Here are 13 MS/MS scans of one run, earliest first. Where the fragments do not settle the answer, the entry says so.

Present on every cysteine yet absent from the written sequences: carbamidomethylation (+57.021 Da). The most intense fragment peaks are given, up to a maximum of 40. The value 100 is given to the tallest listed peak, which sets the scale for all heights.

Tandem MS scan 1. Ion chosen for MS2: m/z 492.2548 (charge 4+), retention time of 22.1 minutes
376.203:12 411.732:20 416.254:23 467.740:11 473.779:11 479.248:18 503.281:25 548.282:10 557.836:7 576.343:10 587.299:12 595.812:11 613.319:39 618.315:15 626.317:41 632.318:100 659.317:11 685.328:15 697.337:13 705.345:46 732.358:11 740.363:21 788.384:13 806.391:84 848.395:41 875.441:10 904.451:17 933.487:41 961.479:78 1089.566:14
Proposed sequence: AGDQIRDYIKTSDSPTAK, probable
Molecular formula: C83H136N24O31
Share of listed intensity explained: 48%
Observed mass: 1964.990 Da
Ion assignments:
416.254  y4
503.281  y5
618.315  y6
705.345  y7
806.391  y8
467.740  y9^2
613.319  y16^3
632.318  y17^3
732.358  b13^2
788.384  y8-18
548.282  internal IRDY

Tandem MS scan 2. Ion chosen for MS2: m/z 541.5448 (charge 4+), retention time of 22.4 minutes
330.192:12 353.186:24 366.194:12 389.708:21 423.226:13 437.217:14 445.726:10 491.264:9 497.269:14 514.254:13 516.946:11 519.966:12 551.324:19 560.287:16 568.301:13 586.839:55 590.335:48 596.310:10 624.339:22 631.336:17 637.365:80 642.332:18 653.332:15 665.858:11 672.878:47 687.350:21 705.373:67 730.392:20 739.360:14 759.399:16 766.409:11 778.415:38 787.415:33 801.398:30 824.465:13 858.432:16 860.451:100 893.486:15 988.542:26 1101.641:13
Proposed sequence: RKSFADNATALKTQLDQQK, confident
Molecular formula: C92H155N29O31
Share of listed intensity explained: 69%
Observed mass: 2162.150 Da
Ion assignments:
631.336  y5
759.399  y6
860.451  y7
988.542  y8
330.192  y8^3
1101.641  y9
551.324  y9^2
586.839  y10^2
637.365  y11^2
672.878  y12^2
787.415  y14^2
590.335  b5
705.373  b6
353.186  b6^2
445.726  b8^2
778.415  y14-18^2
687.350  b6-18
801.398  b7-18
437.217  b8-17^2

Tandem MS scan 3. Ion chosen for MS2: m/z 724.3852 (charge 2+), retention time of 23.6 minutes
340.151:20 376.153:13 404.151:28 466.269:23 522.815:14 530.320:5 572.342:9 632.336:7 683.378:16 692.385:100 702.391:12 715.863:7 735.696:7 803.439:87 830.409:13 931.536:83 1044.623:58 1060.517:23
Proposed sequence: [Acetyl]-M[Oxidation]DVIKTQQISAR, probable
Molecular formula: C60H106N18O21S
Share of listed intensity explained: 87%
Observed mass: 1446.756 Da
Ion assignments:
702.391  y6
803.439  y7
931.536  y8
466.269  y8^2
1044.623  y9
522.815  y9^2
572.342  y10^2
404.151  b3
340.151  b3-64
376.153  a3
692.385  prec-64^2
715.863  prec-17^2

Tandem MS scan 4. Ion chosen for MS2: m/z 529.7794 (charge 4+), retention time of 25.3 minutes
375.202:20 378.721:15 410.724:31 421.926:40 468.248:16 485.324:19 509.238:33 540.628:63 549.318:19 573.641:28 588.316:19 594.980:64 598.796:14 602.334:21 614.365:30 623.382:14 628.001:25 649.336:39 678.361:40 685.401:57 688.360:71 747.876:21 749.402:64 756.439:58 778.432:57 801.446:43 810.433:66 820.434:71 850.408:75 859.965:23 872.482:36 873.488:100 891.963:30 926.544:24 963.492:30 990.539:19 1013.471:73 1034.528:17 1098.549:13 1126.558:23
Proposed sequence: GLYYGTRESVGLAAEM[Oxidation]VKR, probable
Molecular formula: C92H150N26O29S
Share of listed intensity explained: 55%
Protein match: (thale cress) hypothetical protein (At3g29240, A0A384KBC8)
Location: 231-249
Observed mass: 2115.088 Da
Ion assignments:
549.318  y4
678.361  y5
749.402  y6
375.202  y6^2
820.434  y7
410.724  y7^2
990.539  y9
810.433  y15^2
540.628  y15^3
891.963  y16^2
594.980  y16^3
649.336  y17^3
1126.558  b10
485.324  y4-64
614.365  y5-64
685.401  y6-64
756.439  y7-64
378.721  y7-64^2
926.544  y9-64
778.432  y15-64^2
859.965  y16-64^2

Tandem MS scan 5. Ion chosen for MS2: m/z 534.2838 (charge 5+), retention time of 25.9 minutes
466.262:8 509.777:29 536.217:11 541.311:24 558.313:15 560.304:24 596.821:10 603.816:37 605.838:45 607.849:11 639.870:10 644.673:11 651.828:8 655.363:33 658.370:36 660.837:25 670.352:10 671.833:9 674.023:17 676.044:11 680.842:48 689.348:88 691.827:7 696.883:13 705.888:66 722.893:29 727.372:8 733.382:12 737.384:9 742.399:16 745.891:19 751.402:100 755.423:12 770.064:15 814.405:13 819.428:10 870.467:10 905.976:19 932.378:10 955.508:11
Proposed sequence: ILDQCKVGDEVTVEVLRGDHKEK, probable
Molecular formula: C113H191N33O39S
Share of listed intensity explained: 29%
Observed mass: 2666.383 Da
Ion assignments:
541.311  y4
605.838  y10^2
655.363  y11^2
705.888  y12^2
755.423  y13^2
905.976  y16^2
955.508  y17^2
733.382  y19^3
814.405  y21^3
596.821  y10-18^2
696.883  y12-18^2

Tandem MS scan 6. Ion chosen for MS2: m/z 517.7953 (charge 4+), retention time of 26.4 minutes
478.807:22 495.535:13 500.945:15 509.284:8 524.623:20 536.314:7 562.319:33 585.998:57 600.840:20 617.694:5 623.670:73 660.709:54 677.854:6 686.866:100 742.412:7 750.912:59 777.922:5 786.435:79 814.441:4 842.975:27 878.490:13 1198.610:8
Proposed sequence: AQLALAKGDEDLAREALKR, probable
Molecular formula: C88H154N28O29
Share of listed intensity explained: 73%
Observed mass: 2067.152 Da
Ion assignments:
478.807  y8^2
536.314  y9^2
600.840  y10^2
686.866  y12^2
750.912  y13^2
500.945  y13^3
786.435  y14^2
524.623  y14^3
842.975  y15^2
562.319  y15^3
878.490  y16^2
585.998  y16^3
677.854  y12-18^2
777.922  y14-17^2

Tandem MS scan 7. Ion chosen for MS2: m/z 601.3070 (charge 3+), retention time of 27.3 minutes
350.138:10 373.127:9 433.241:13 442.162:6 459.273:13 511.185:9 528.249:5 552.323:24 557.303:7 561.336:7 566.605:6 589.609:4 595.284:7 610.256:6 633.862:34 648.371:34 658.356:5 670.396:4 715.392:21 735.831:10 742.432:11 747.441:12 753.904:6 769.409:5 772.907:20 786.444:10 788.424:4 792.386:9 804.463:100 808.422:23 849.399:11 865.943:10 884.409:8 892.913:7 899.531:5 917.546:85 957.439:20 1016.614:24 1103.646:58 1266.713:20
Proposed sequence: ADADYYSVLGVSKNATK, confident
Molecular formula: C79H124N20O28
Share of listed intensity explained: 78%
Observed mass: 1800.899 Da
Ion assignments:
433.241  y4
561.336  y5
648.371  y6
747.441  y7
804.463  y8
917.546  y9
459.273  y9^2
1016.614  y10
1103.646  y11
552.323  y11^2
1266.713  y12
633.862  y12^2
715.392  y13^2
772.907  y14^2
808.422  y15^2
865.943  y16^2
786.444  y8-18
899.531  y9-18
350.138  internal ADY
442.162  internal DYY

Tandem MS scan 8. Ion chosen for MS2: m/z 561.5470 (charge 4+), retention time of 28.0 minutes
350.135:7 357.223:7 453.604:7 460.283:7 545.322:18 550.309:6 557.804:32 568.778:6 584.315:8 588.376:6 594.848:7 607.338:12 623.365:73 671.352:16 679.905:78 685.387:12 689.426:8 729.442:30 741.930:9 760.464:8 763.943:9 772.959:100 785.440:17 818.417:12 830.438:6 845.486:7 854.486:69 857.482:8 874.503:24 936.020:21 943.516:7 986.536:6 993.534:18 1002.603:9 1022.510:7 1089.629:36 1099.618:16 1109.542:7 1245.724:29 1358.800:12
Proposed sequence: ADADYYSVLGVSKNATKAEIK, confident
Molecular formula: C99H159N25O34
Share of listed intensity explained: 76%
Observed mass: 2242.159 Da
Ion assignments:
460.283  y4
588.376  y5
689.426  y6
760.464  y7
874.503  y8
1002.603  y9
1089.629  y10
545.322  y10^2
594.848  y11^2
1245.724  y12
623.365  y12^2
1358.800  y13
679.905  y13^2
453.604  y13^3
729.442  y14^2
772.959  y15^2
854.486  y16^2
936.020  y17^2
993.534  y18^2
857.482  y8-17
763.943  y15-18^2
845.486  y16-18^2
350.135  internal ADY
Apparently also in the isolation window: VGFFSSGPPAR (2+, m/z 561.29): y6 584.315, y7 671.352, y8 818.417, y10 1022.510

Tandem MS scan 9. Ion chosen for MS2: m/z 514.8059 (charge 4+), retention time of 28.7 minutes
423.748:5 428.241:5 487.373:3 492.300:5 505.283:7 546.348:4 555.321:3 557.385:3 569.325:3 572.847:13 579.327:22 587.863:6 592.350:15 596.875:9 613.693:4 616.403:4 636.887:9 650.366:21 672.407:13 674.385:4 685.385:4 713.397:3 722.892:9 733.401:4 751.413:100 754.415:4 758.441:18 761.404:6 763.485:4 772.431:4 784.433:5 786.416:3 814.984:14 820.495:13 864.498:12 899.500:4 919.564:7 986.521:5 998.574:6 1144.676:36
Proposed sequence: AKEVLGWKPQVGFEKLVK, confident
Molecular formula: C98H158N24O24
Share of listed intensity explained: 30%
Protein match: GDP-mannose 4,6 dehydratase 2 (MUR1, P93031)
Location: 328-345
Observed mass: 2055.194 Da
Ion assignments:
616.403  y5
763.485  y6
820.495  y7
919.564  y8
1144.676  y10
572.847  y10^2
636.887  y11^2
758.441  y13^2
814.984  y14^2
784.433  b7
569.325  b10^2

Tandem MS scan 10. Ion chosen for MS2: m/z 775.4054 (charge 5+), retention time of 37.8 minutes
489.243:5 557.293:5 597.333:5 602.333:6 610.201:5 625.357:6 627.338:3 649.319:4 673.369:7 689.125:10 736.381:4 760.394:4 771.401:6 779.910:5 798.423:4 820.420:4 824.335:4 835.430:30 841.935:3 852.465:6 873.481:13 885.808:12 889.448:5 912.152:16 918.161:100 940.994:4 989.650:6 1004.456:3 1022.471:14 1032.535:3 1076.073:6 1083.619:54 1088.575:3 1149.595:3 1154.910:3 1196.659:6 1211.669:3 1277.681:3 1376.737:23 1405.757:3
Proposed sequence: VVTIDSYEDVPTYSEESLKKAVAHQPISIAIEAGGR, probable
Molecular formula: C171H274N44O58
Share of listed intensity explained: 63%
Observed mass: 3871.991 Da
Ion assignments:
489.243  y5
602.333  y6
673.369  y7
873.481  y9
1083.619  y11
1211.669  y12
1277.681  y24^2
885.808  y25^3
1376.737  y26^2
918.161  y26^3
1032.535  y29^3
1022.471  b9
597.333  b6-18
760.394  b7-18
1004.456  b9-18

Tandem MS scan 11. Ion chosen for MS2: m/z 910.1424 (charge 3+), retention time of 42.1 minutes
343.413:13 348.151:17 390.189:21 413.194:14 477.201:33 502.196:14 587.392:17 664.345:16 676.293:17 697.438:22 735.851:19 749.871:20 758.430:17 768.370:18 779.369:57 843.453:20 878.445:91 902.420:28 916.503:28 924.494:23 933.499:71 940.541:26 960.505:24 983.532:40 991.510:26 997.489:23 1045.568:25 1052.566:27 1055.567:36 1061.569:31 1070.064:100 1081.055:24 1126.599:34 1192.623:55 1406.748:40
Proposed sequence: SIM[Oxidation]ELSSVGTLSTLTHDGWPLGVGVR, probable
Molecular formula: C119H194N32O39S
Share of listed intensity explained: 46%
Observed mass: 2727.405 Da
Ion assignments:
697.438  y7
940.541  y9
1055.567  y10
1192.623  y11
1406.748  y13
933.499  y18^2
1070.064  y21^2
1126.599  y22^2
477.201  b4
924.494  y18-18^2
1061.569  y21-17^2
902.420  b9-18

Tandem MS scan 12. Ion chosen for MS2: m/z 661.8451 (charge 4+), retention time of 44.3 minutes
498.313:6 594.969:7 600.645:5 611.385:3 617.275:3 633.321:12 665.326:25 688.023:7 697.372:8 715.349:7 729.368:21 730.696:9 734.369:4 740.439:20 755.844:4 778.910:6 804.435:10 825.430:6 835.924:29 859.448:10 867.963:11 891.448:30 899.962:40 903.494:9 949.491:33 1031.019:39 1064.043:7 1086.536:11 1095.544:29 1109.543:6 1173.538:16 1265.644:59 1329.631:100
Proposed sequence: DILLEYVQNVKPEFMEM[Oxidation]FVKR, likely; or DILLEYVQNVKPEFM[Oxidation]EMFVKR, unlikely
Observed mass: 2643.351 Da
Ion assignments for the leading candidate:
825.430  y6
1329.631  y10
665.326  y10^2
729.368  y11^2
778.910  y12^2
835.924  y13^2
899.962  y14^2
949.491  y15^2
633.321  y15^3
1031.019  y16^2
1095.544  y17^2
730.696  y17^3
1265.644  y10-64
697.372  y11-64^2
891.448  y14-17^2
1086.536  y17-18^2

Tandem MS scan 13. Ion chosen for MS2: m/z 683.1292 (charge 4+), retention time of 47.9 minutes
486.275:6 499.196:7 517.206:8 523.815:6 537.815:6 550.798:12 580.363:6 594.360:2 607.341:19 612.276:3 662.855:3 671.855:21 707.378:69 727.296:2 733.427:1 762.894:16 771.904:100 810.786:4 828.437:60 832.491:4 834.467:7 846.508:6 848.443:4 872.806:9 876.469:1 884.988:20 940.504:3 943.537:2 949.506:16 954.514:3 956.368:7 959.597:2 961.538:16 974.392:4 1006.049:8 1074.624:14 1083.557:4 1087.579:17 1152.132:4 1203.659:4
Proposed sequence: IDAKKYIELLEAEIEELNRQVGR, confident
Molecular formula: C120H201N33O39
Share of listed intensity explained: 87%
Observed mass: 2728.488 Da
Ion assignments:
486.275  y8^2
550.798  y9^2
607.341  y10^2
671.855  y11^2
707.378  y12^2
771.904  y13^2
828.437  y14^2
884.988  y15^2
949.506  y16^2
1006.049  y17^2
1087.579  y18^2
810.786  y20^3
834.467  y21^3
872.806  y22^3
832.491  b7
961.538  b8
1074.624  b9
537.815  b9^2
594.360  b10^2
954.514  y8-17
1083.557  y9-17
662.855  y11-18^2
762.894  y13-18^2
876.469  y15-17^2
940.504  y16-18^2
943.537  b8-18

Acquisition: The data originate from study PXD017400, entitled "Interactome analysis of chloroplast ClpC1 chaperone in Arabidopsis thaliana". The sample derives from Arabidopsis thaliana. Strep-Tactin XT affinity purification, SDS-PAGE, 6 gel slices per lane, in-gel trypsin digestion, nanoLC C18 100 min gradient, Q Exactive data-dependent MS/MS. Conditions of this sample: material: rosette leaf, StrepTactin affinity eluate. The digest was prepared with trypsin. MS used: Q Exactive.